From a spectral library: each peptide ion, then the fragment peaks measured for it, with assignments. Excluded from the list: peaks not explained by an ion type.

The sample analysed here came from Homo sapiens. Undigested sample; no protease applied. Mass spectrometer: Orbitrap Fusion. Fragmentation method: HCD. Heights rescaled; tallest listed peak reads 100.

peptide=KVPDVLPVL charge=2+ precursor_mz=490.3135
peak 652.404 I=100 = b6
peak 848.524 I=65 = b8
peak 86.096 I=63 = imm L/I
peak 328.224 I=51 = y3
peak 132.102 I=51 = y1
peak 312.156 I=45 = internal VPD
peak 375.232 I=38 = b7++
peak 425.240 I=36 = internal PDVL
peak 169.134 I=29 = internal VP-CO
peak 213.087 I=26 = internal PD
peak 539.320 I=25 = b5
peak 197.129 I=22 = internal VP
peak 84.081 I=21 = imm K-NH3
peak 624.409 I=17 = a6
peak 424.766 I=15 = b8++
peak 752.456 I=13 = y7
peak 441.308 I=12 = y4
peak 228.171 I=9 = b2
peak 231.171 I=7 = y2
peak 635.378 I=6 = b6-NH3
peak 621.364 I=5 = internal PDVLPV
peak 481.308 I=5 = precursor-H2O++
peak 522.294 I=5 = b5-NH3
peak 749.456 I=5 = b7
peak 511.324 I=5 = a5
peak 200.176 I=4 = a2
peak 440.251 I=4 = b4
peak 634.392 I=4 = b6-H2O
peak 820.529 I=4 = a8
peak 211.144 I=3 = b2-NH3
peak 326.706 I=3 = b6++
peak 310.213 I=2 = y3-H2O
peak 185.092 I=2 = internal PD-CO
peak 521.313 I=2 = b5-H2O
peak 325.223 I=2 = b3
Conf.: near certain